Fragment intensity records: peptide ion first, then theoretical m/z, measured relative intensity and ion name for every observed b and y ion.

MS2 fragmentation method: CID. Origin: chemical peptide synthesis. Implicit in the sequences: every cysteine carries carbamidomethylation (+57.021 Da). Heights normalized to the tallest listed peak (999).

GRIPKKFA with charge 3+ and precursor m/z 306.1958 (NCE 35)
340.732;999 [b6++]
414.266;838 [b7++]
327.214;470 [b3+]
295.687;353 [y5++]
552.362;279 [b5+]
214.130;264 [b2+]
276.684;220 [b5++]
365.218;162 [y3+]
493.313;118 [y4+]
237.123;103 [y2+]
352.229;103 [y6++]
90.055;44 [y1+]
247.160;15 [y4++]
590.366;15 [y5+]

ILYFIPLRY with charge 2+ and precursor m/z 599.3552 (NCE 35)
548.319;999 [y4+]
971.535;529 [y7+]
650.391;430 [b5+]
808.472;320 [y6+]
661.403;290 [y5+]
537.307;260 [b4+]
486.271;250 [y7++]
508.818;190 [b8++]
227.175;160 [b2+]
390.239;120 [b3+]
338.182;20 [y2+]
1016.629;20 [b8+]
1084.619;20 [y8+]
542.813;10 [y8++]
860.528;10 [b7+]

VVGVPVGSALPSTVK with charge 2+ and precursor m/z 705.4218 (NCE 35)
1055.609;999 [y11+]
528.308;310 [y11++]
355.234;180 [b4+]
256.166;80 [b3+]
531.314;80 [y5+]
859.488;60 [y9+]
879.530;40 [b10+]
1211.699;30 [y13+]
551.355;20 [b6+]
577.843;20 [y12++]
644.398;20 [y6+]
655.888;20 [y14++]
802.467;20 [y8+]
606.353;10 [y13++]
715.435;10 [y7+]
766.446;10 [b9+]
958.557;10 [y10+]

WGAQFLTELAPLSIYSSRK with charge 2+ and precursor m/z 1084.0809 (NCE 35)
1050.594;999 [y9+]
1121.631;519 [y10+]
1464.806;370 [y13+]
1234.715;270 [y11+]
1363.758;200 [y12+]
1577.890;140 [y14+]
640.341;110 [y5+]
1117.568;110 [b10+]
1724.958;100 [y15+]
1046.531;90 [b9+]
840.457;80 [y7+]
962.531;70 [y17++]
753.425;60 [y6+]
933.446;60 [b8+]
927.012;50 [y16++]
991.041;50 [y18++]
703.356;40 [b6+]
443.204;30 [b4+]
477.278;30 [y4+]
862.983;30 [y15++]
953.541;30 [y8+]
1011.028;30 [b18++]
590.272;20 [b5+]
732.906;20 [y13++]
804.404;20 [b7+]
1327.704;20 [b12+]
1414.737;10 [b13+]
1690.884;10 [b15+]

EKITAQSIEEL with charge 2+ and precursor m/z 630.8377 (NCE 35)
590.303;999 [y5+]
566.316;871 [y10++]
565.290;692 [b10++]
671.372;666 [b6+]
1000.531;666 [b9+]
871.488;589 [b8+]
718.362;487 [y6+]
789.399;461 [y7+]
390.187;359 [y3+]
543.314;359 [b5+]
472.277;307 [b4+]
1003.531;282 [y9+]
371.229;256 [b3+]
890.447;230 [y8+]
261.145;205 [y2+]
503.271;205 [y4+]
1129.573;205 [b10+]
500.769;179 [b9++]
758.404;128 [b7+]
258.145;77 [b2+]
436.248;77 [b8++]
1131.626;26 [y10+]

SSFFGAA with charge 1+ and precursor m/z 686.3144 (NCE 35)
597.267;999 [b6+]
469.208;200 [b4+]
365.182;140 [y4+]
526.230;140 [b5+]
512.250;120 [y5+]
322.140;80 [b3+]

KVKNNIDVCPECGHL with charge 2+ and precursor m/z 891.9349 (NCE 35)
827.887;999 [y14++]
826.388;724 [b14++]
712.308;527 [y6+]
812.462;384 [b7+]
872.339;351 [y7+]
778.353;296 [y13++]
1071.562;296 [b9+]
971.407;285 [y8+]
911.531;241 [b8+]
1086.434;230 [y9+]
697.436;209 [b6+]
1297.657;110 [b11+]
1427.604;99 [y12+]
486.213;88 [y4+]
584.352;66 [b5+]
1199.518;66 [y10+]
1313.561;66 [y11+]
536.284;55 [b9++]
649.332;55 [b11++]
714.306;55 [y12++]
584.811;44 [b10++]
615.255;44 [y5+]
657.284;44 [y11++]
1457.688;44 [b12+]
1514.709;44 [b13+]
356.266;33 [b3+]
470.309;33 [b4+]
600.263;33 [y10++]
729.347;33 [b12++]
757.858;33 [b13++]
269.161;22 [y2+]
326.182;22 [y3+]
406.735;22 [b7++]
436.673;22 [y7++]
456.269;22 [b8++]
543.721;22 [y9++]
1168.614;22 [b10+]
1555.699;22 [y13+]
1654.768;11 [y14+]

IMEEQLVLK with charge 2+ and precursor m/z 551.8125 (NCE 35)
858.493;999 [y7+]
245.132;200 [b2+]
729.451;170 [y6+]
495.270;120 [y8++]
989.534;110 [y8+]
843.428;100 [b7+]
956.512;90 [b8+]
260.197;80 [y2+]
359.265;80 [y3+]
472.349;80 [y4+]
600.408;70 [y5+]
374.174;50 [b3+]
503.217;40 [b4+]
744.360;40 [b6+]
631.276;30 [b5+]
429.750;20 [y7++]

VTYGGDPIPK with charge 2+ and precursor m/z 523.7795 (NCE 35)
846.436;999 [y8+]
423.721;589 [y8++]
683.372;340 [y7+]
201.123;280 [b2+]
803.393;190 [b8+]
244.166;180 [y2+]
454.302;170 [y4+]
626.351;150 [y6+]
593.257;110 [b6+]
474.245;100 [y9++]
421.208;70 [b4+]
947.483;50 [y9+]
900.446;40 [b9+]
478.230;20 [b5+]
569.329;20 [y5+]
357.250;10 [y3+]

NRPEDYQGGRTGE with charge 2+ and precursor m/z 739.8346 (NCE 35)
867.396;999 [y8+]
612.274;799 [b5+]
1208.518;310 [y11+]
587.273;160 [b10++]
982.422;130 [y9+]
704.332;110 [y7+]
497.247;100 [b4+]
682.813;100 [y12++]
271.151;90 [b2+]
604.763;90 [y11++]
576.274;80 [y6+]
666.308;80 [b12++]
903.396;60 [b7+]
1017.438;40 [b9+]
960.417;30 [b8+]
462.231;20 [y4+]
519.252;20 [y5+]
637.797;20 [b11++]
1111.465;20 [y10+]
480.712;10 [b8++]
775.337;10 [b6+]

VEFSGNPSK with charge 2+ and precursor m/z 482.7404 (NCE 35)
736.362;999 [y7+]
229.118;400 [b2+]
589.294;160 [y6+]
502.262;80 [y5+]
331.198;60 [y3+]
376.187;60 [b3+]
368.685;40 [y7++]
463.219;40 [b4+]
865.405;40 [y8+]
445.241;20 [y4+]
634.283;20 [b6+]

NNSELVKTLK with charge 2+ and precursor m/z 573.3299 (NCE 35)
917.567;999 [y8+]
830.535;559 [y7+]
701.492;519 [y6+]
516.308;460 [y9++]
489.340;420 [y4+]
361.245;350 [y3+]
588.408;330 [y5+]
229.093;300 [b2+]
999.547;220 [b9+]
459.287;180 [y8++]
886.463;170 [b8+]
657.320;160 [b6+]
558.252;130 [b5+]
445.168;100 [b4+]
260.197;90 [y2+]
316.125;90 [b3+]
785.415;60 [b7+]
415.771;50 [y7++]
500.277;40 [b9++]
1031.609;30 [y9+]
393.211;20 [b7++]
443.735;20 [b8++]

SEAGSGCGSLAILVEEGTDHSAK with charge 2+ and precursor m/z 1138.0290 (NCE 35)
1185.575;999 [y11+]
1072.491;719 [y10+]
973.422;599 [y9+]
1369.696;390 [y13+]
1029.992;350 [y21++]
1298.659;350 [y12+]
715.337;180 [y7+]
844.380;170 [y8+]
994.473;160 [y20++]
1090.483;160 [b12+]
1626.833;140 [y16+]
1302.636;130 [b14+]
1482.780;130 [y14+]
922.446;100 [y18++]
442.241;90 [y4+]
977.399;80 [b11+]
985.942;80 [b20++]
1203.567;80 [b13+]
965.962;70 [y19++]
1560.721;70 [b16+]
1569.812;70 [y15+]
906.362;60 [b10+]
1094.513;60 [y22++]
1833.817;50 [b19+]
1970.876;50 [b20+]
785.410;40 [y15++]
1431.678;40 [b15+]
557.268;30 [y5+]
813.920;30 [y16++]
1064.976;30 [b22++]
1843.885;30 [y18+]
649.225;20 [b7+]
658.315;20 [y6+]
706.246;20 [b8+]
893.936;20 [y17++]
1718.790;20 [b18+]
1786.864;20 [y17+]
685.352;10 [y13++]
741.894;10 [y14++]
793.278;10 [b9+]
1617.742;10 [b17+]